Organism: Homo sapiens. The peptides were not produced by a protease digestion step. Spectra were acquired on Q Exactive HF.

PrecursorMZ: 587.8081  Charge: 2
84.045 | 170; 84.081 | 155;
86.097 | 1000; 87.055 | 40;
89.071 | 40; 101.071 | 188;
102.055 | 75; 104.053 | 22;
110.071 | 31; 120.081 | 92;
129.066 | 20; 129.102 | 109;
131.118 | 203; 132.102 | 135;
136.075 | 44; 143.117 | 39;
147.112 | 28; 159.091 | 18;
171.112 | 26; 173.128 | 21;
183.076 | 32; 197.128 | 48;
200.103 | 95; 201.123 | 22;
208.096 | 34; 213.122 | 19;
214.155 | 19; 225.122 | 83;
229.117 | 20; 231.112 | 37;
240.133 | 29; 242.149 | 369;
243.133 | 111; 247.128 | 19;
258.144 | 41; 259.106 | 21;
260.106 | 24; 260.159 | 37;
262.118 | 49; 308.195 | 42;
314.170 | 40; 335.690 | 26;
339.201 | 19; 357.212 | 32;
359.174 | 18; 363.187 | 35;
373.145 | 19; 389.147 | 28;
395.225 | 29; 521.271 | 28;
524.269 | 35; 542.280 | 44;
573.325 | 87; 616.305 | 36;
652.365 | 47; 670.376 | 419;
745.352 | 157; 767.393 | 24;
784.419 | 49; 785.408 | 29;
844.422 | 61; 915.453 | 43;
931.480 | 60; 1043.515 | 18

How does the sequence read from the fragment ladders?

The neutral mass is 1173.602 Da for the 2+ precursor at m/z 587.8081.

Stepping through the b ions from the N-terminus, beginning from a proton (1.007):
b2 258.144: +257.137 = maybe E + K, or R + T; order not shown
b3 357.212: +99.068 = V
b5 616.305: +259.093 = maybe C + R, or M + Q; order not shown
b6 745.352: +129.047 = E
b7 844.422: +99.070 = V
b8 915.453: +71.031 = A
b9 1043.515: +128.062 = Q
Interval from the last b ion to the full peptide (MH+ less H2O): 113.08 = L/I

From these steps alone: [257.137 Da]V[259.093 Da]EVAQL. L is written for L/I.

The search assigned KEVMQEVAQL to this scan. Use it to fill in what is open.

The gap of 257.137 is KE, calculated 257.138.
The gap of 259.093 is MQ, calculated 259.099.
Calculated mass 1173.606 Da; observed 1173.602 Da.

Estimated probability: 0.99
Annotation: immonium E-H2O at 84.045, immonium K-NH3 at 84.081, immonium L/I at 86.097, immonium Q at 101.071, immonium E at 102.055, immonium M at 104.053, y1 at 132.102, b2-H2O at 240.133, y2-H2O at 242.149, y2-NH3 at 243.133, b2 at 258.144, y2 at 260.159, y3-NH3 at 314.170, b3-H2O at 339.201, b3 at 357.212, int(VMQ) at 359.174, int(MQE) at 389.147, y5-NH3 at 542.280, b5 at 616.305, b6 at 745.352, b7 at 844.422, b8 at 915.453, b9 at 1043.515